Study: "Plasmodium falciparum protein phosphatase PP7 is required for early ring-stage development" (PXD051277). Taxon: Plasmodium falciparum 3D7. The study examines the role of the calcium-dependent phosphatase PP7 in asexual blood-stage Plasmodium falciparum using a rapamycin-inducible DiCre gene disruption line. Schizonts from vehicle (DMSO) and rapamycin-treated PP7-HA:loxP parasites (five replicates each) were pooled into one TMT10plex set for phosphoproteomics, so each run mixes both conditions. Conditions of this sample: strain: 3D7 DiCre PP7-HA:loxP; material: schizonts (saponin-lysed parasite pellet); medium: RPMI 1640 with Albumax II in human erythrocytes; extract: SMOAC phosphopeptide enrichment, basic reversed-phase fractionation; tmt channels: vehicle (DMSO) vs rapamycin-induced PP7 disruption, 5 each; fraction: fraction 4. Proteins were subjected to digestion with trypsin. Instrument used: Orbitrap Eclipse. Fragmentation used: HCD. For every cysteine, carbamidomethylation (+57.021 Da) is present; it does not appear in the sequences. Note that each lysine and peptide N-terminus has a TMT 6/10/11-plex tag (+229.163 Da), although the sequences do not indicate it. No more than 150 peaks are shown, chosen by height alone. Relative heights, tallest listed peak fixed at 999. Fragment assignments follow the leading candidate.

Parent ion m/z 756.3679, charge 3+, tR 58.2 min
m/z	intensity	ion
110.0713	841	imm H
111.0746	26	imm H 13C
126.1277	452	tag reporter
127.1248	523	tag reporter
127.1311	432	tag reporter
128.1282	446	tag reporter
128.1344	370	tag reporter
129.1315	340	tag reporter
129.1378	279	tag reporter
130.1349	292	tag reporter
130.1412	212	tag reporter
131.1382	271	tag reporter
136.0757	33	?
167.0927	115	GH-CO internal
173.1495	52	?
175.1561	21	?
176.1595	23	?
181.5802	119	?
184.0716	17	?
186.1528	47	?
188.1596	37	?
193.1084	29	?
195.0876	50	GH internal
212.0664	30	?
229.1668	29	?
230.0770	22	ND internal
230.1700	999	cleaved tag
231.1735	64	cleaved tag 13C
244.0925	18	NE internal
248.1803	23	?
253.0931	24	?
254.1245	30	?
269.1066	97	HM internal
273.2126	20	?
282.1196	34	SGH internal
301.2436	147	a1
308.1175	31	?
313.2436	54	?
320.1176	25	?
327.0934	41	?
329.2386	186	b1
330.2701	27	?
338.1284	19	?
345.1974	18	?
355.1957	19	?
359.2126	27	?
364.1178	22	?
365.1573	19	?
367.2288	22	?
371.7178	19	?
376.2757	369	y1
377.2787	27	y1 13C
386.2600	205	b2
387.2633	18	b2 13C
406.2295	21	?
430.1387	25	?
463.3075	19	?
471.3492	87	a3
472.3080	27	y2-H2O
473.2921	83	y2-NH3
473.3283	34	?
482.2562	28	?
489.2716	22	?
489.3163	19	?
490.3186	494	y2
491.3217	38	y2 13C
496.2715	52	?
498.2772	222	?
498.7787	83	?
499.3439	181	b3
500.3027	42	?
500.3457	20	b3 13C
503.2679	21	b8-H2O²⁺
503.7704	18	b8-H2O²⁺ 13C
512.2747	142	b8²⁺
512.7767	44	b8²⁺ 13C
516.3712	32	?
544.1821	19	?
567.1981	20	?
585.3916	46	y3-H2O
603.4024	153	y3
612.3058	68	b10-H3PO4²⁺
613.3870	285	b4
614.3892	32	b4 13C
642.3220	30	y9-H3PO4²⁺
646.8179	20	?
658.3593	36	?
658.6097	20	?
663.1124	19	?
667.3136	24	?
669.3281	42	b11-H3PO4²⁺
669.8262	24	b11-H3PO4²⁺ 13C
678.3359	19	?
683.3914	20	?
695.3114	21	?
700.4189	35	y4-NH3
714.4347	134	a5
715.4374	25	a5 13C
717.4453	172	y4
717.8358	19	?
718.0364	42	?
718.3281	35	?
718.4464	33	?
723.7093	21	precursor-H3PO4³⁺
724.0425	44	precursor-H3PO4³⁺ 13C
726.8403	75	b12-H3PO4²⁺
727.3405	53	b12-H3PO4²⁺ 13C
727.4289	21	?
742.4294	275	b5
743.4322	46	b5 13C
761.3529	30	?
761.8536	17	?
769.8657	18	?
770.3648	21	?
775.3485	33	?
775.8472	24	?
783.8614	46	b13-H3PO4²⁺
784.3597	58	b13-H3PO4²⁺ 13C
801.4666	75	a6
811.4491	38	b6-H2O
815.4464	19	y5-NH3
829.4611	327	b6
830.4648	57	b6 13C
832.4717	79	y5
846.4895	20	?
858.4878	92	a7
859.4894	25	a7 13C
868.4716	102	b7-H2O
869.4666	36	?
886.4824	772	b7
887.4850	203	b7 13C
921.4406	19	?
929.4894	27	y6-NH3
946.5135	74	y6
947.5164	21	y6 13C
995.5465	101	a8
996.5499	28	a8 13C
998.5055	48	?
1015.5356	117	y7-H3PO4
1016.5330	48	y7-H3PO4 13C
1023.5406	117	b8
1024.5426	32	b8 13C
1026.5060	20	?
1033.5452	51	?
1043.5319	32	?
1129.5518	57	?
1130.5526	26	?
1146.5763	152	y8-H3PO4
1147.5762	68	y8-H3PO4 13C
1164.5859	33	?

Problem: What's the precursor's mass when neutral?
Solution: The expression (m/z − 1.00728) × 3 evaluates to 2266.082 Da.

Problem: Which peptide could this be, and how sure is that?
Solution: VGINESGHMS[Phospho]NDNINK - confident, 99%

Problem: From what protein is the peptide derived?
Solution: SUZ domain-containing protein, putative (PF3D7_0218200, C6S3B8), residues 42 to 57.

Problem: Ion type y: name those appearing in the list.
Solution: y1, y2, y3, y4, y5 and y6.